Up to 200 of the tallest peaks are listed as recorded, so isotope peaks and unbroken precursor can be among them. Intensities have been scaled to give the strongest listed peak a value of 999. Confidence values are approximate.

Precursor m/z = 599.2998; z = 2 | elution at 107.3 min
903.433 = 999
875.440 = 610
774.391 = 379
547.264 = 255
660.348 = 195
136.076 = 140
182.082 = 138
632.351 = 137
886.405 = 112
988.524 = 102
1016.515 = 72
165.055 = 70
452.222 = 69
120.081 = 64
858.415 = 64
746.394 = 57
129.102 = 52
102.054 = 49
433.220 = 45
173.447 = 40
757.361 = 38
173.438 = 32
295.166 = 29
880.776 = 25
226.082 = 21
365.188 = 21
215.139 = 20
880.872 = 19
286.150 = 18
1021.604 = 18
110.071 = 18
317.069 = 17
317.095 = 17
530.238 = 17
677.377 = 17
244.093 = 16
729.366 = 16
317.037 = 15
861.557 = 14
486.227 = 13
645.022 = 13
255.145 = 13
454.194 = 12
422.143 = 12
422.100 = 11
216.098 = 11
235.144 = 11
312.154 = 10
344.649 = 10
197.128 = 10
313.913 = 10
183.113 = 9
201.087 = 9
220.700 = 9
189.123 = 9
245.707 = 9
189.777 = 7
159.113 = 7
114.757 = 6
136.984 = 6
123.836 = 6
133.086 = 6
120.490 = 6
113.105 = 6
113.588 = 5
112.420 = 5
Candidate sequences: {"REFNLNELY": 0.99}
Molecular formula: C54H80N14O17 | Mass error: +2.1 ppm | Intensity explained: 84% | Bonds covered: 7 of 8 | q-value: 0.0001 | From protein: Thioredoxin-related transmembrane protein 2 (TMX2, Q9Y320) | Protein positions: 253-261 | Protein's organism: Homo sapiens
Peak identities: b7 (903.43); a7 (875.44); b6 (774.39); b4 (547.26); b5 (660.35); imm. Y (136.08); y1 (182.08); a5 (632.35); b7-17 (886.41); a8 (988.52); b8 (1016.52); b7^2 (452.22); imm. F (120.08); a6 (746.39); imm. E (102.05); b3 (433.22); b6-17 (757.36); y2 (295.17); int(NE-18) (226.08); b2 (286.15); b4-17 (530.24); int(NE) (244.09); int(NE-28) (216.10)

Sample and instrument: Source species: Homo sapiens. The peptides were analyzed without enzymatic digestion. Instrument | Orbitrap Fusion.